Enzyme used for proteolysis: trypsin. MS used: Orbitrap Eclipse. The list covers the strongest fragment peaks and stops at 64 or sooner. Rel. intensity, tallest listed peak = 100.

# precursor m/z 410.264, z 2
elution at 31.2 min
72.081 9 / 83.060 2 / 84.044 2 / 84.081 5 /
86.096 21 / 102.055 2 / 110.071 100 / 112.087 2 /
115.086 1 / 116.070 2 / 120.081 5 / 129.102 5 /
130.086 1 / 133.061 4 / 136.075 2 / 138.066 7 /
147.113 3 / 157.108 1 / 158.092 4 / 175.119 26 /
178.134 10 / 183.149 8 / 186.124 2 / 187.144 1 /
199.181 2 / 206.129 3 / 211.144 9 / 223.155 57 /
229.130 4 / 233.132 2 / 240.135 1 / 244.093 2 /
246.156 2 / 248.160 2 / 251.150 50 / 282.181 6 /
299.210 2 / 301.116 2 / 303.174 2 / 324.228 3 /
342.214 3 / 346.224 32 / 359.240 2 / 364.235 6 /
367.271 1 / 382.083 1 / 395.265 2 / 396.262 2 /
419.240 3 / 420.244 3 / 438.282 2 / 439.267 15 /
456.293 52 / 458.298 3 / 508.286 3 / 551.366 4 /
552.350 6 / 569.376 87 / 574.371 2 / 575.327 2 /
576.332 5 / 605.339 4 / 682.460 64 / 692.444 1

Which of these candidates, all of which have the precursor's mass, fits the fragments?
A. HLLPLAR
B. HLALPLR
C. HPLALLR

It's A: HLLPLAR. Series b and y, matched ions: 9 for A, 4 for B and 3 for C.

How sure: very strong, 99%
Fragment matches: imm(L/I) 86.10, imm(H) 110.07, imm(R-NH3) 112.09, y1-H2O 157.11, y1-NH3 158.09, y1 175.12, LP-CO internal 183.15, LP internal 211.14, a2 223.16, y2-NH3 229.13, y2 246.16, b2 251.15, PLA internal 282.18, LLP internal 324.23, y3-NH3 342.21, b3-H2O 346.22, y3 359.24, b3 364.24, LPLA internal 395.27, y4-H2O 438.28, y4-NH3 439.27, y4 456.29, y5-NH3 552.35, y5 569.38, b5 574.37, y6 682.46